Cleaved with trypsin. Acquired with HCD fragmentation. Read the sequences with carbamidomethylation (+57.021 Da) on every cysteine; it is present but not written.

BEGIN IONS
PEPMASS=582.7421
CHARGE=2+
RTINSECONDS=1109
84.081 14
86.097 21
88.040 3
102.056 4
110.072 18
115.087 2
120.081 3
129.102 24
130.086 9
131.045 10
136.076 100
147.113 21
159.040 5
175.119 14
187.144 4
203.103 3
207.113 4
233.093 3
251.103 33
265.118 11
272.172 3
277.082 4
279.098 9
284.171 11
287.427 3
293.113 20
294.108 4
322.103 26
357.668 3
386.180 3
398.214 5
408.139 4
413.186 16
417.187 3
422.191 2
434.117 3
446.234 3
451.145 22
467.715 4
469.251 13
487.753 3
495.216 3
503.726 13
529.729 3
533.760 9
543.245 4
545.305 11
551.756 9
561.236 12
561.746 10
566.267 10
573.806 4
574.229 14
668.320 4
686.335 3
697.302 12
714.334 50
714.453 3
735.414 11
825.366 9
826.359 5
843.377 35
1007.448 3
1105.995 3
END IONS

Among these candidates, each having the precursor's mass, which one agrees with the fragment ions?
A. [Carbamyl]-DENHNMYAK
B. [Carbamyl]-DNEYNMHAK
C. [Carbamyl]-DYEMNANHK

(C)

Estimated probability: 0.99
Matched peaks:
84.081 K-NH3 immonium
88.040 D immonium
102.056 E immonium
110.072 H immonium
129.102 y1-H2O
130.086 y1-NH3
131.045 a1
136.076 Y immonium
147.113 y1
159.040 b1
265.118 int YE-CO
284.171 y2
293.113 int YE
294.108 a2
322.103 b2
357.668 y6++
398.214 y3
413.186 y7-H2O++
422.191 y7++
451.145 b3
469.251 y4
503.726 y8++
566.267 y5-NH3
574.229 precursor-NH3++
697.302 y6-NH3
714.334 y6
825.366 y7-H2O
843.377 y7